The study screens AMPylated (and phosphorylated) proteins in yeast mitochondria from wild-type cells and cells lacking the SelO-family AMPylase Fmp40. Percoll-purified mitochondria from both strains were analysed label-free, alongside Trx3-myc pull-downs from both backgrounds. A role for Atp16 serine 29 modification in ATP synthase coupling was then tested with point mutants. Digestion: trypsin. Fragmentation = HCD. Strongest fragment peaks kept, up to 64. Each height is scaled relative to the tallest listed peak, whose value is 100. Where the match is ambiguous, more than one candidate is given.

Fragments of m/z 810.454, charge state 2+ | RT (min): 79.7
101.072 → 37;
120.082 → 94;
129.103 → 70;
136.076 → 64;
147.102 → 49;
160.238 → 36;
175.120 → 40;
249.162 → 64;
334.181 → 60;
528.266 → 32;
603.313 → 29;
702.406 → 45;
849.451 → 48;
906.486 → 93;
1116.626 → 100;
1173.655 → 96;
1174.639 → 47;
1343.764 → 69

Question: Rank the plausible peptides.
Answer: YIGLGPLGFVNNSLR
Match confidence: secure

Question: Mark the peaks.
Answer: 120.082 F immonium, 136.076 Y immonium, 175.120 y(1), 249.162 a(2), 334.181 b(3), 603.313 y(5), 702.406 y(6), 849.451 y(7), 906.486 y(8), 1116.626 y(10), 1173.655 y(11), 1343.764 y(13)

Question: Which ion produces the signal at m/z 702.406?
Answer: At m/z 702.406 the ion is y(6), which denotes the last 6 residues (VNNSLR), charge 1+.